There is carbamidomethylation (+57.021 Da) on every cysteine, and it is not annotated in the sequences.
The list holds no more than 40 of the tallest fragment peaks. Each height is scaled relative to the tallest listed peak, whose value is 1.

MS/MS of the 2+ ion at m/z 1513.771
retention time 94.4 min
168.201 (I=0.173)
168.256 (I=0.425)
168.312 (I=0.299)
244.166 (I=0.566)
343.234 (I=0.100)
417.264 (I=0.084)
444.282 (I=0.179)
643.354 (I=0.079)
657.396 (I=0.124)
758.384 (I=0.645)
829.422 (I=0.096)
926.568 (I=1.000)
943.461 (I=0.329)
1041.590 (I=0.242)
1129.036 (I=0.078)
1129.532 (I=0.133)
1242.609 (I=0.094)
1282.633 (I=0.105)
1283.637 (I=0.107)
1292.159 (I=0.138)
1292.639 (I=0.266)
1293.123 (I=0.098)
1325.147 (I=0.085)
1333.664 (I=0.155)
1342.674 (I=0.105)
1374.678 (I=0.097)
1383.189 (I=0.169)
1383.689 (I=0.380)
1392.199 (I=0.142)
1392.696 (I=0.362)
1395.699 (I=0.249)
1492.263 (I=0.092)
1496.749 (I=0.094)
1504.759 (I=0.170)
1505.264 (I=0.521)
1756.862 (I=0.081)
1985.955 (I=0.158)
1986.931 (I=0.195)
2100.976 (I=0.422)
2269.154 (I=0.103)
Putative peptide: FRLPEDANPNQISCTLEN[Deamidated]GVLNVTVPK, 0.99
Modifications: deamidation on N18 | Elemental formula: C131H212N36O44S | Monoisotopic mass: 3025.5179 Da | Intensity explained: 77% | Backbone bonds with an ion: 15 of 26 | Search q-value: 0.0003 | Measured neutral mass: 3025.527 Da
Ion assignments:
- y2, 244.17
- y3, 343.23
- b3, 417.26
- y4, 444.28
- b5, 643.35
- y6, 657.40
- b6, 758.38
- b7, 829.42
- y9, 926.57
- b8, 943.46
- y10, 1041.59
- b20(2+), 1129.04
- b20(2+) isotope, 1129.53
- b22(2+), 1242.61
- b11, 1282.63
- b23-17(2+), 1283.64
- b24-18(2+), 1333.66
- b24(2+), 1342.67
- b25-18(2+), 1383.19
- b25-17(2+), 1383.69
- b25(2+), 1392.20
- b25(2+) isotope, 1392.70
- b12, 1395.70
- p-18(2+), 1504.76
- p-17(2+), 1505.26
- b17, 1985.96
- b18, 2100.98
- y21, 2269.15

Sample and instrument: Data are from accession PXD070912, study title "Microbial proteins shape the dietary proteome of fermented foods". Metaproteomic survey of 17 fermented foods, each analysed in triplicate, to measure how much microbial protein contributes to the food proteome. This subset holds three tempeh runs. Conditions of this sample: material: tempeh; extract: SDS lysate, S-Trap tryptic peptides. The peptides result from digestion with trypsin. Fragmentation by HCD; spectra measured on Orbitrap Exploris 480.